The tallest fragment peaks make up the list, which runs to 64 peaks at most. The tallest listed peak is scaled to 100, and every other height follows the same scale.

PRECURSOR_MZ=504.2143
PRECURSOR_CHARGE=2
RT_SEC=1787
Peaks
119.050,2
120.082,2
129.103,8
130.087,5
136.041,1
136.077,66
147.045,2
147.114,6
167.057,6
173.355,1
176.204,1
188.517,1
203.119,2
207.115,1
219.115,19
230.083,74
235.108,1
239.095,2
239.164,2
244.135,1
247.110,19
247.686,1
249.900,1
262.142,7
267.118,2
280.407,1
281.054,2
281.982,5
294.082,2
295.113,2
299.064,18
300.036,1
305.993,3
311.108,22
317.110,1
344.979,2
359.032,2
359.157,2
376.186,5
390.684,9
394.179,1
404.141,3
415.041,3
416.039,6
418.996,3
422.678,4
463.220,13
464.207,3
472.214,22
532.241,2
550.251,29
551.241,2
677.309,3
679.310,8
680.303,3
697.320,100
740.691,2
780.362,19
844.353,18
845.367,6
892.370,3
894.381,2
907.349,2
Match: YM(+15.99)FSSNDK, 99%
Modifications: oxidation on M2; Elemental formula: C43H62N10O16S; Calculated monoisotopic mass: 1006.4066 Da; Mass error: +7.4 ppm; Share of listed intensity explained: 67%; Organism: Homo sapiens; Order not fixed by the main ion series: none
Matched peaks:
120.082	imm. F
129.103	y1-H2O
130.087	y1-NH3
136.077	imm. Y
147.114	y1
207.115	internal FS-CO
235.108	internal FS
247.110	b2-CH4SO
262.142	y2
267.118	y5-NH3(2+)
295.113	internal M(+15.99)F
311.108	b2
317.110	internal SND
359.157	y3-NH3
376.186	y3
390.684	y7-CH4SO(2+)
394.179	b3-CH4SO
404.141	internal SSND
422.678	y7(2+)
463.220	y4
472.214	precursor-CH4SO(2+)
532.241	y5-H2O
550.251	y5
679.310	y6-H2O
697.320	y6
780.362	y7-CH4SO
844.353	y7

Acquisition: The sample was sourced from Homo sapiens. Note that fragmentation was by HCD.